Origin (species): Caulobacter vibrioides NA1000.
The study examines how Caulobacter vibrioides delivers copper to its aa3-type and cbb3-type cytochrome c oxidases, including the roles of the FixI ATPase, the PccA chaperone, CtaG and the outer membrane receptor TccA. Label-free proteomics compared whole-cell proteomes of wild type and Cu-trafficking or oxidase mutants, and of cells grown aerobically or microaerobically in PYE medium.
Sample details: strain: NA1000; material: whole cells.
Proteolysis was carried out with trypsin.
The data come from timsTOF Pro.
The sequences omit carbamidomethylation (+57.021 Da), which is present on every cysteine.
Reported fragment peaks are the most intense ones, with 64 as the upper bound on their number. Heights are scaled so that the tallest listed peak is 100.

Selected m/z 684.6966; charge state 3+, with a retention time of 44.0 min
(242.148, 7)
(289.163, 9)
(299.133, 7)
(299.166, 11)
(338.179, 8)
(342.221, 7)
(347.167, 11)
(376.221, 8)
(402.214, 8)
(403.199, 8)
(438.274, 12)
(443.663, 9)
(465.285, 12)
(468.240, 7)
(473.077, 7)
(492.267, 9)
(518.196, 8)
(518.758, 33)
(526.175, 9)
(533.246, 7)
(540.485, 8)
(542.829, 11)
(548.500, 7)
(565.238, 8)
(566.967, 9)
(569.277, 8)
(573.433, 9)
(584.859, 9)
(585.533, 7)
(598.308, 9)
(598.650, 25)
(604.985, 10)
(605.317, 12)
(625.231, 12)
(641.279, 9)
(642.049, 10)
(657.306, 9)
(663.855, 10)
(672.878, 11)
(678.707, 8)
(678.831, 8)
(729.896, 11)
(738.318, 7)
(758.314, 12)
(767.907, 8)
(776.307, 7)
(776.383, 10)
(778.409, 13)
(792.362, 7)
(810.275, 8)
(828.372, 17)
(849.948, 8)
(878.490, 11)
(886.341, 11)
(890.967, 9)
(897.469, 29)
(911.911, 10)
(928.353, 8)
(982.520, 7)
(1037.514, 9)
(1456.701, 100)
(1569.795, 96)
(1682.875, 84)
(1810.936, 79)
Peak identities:
b3+: 242.148
y2+: 338.179
b5-H2O+: 465.285
y12-H2O++: 776.383
y14-NH3++: 897.469
y16-NH3++: 982.520
y11+: 1456.701
y12+: 1569.795
y13+: 1682.875
y14+: 1810.936
Candidate: AGLQIITIRDELFDEYR
Assignment confidence: fairly high, 90%
Modifications: none; Molecular formula: C92H146N24O29; Calculated monoisotopic mass: 2051.0688 Da; Share of listed intensity explained: 45%; Bonds covered: 5 of 16; From protein: Cyclopropane-fatty-acyl-phospholipid synthase (CCNA_01494, A0A0H3C6R6); Location: 297-313; Organism: Caulobacter vibrioides; Order taken from the database: A1-L3, T7-E15, Y16-R17